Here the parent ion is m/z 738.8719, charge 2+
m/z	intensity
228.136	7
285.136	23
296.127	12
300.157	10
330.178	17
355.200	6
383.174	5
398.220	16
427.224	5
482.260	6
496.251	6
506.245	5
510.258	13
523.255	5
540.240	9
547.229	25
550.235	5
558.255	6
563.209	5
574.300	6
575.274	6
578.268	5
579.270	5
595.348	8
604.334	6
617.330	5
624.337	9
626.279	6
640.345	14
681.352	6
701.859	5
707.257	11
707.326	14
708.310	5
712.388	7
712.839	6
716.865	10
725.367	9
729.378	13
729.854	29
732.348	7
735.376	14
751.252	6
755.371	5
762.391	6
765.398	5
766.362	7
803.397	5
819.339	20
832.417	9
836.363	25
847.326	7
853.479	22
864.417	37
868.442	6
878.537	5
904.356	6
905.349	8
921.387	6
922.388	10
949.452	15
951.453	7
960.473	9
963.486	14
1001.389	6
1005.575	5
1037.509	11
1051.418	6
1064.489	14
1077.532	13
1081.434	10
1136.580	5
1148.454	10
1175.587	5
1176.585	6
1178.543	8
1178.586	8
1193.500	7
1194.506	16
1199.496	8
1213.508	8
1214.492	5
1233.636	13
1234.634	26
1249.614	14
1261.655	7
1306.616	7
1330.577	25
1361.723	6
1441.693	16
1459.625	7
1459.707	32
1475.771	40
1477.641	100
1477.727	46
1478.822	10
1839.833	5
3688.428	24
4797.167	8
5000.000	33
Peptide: LNATNVEMATVDAK (good, 90%)
Monoisotopic mass: 1475.7290 Da | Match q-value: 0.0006 | Order not fixed by the main ion series: L1-N2, A9-K14
Peak assignments: y8 864.417, y7 735.376, y9 963.486, y12 1249.614, y10 1077.532, y11 1178.586, b2 228.136, b5-H2O 496.251, y6 604.334

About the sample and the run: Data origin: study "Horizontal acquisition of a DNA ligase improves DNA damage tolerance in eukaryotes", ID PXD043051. The analysed material came from Adineta vaga. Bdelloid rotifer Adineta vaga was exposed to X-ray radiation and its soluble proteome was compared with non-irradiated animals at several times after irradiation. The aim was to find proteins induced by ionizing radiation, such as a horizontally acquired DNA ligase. Recorded for this sample: material: whole animal soluble protein extract. Protein digestion was performed with trypsin. The instrument was timsTOF Pro.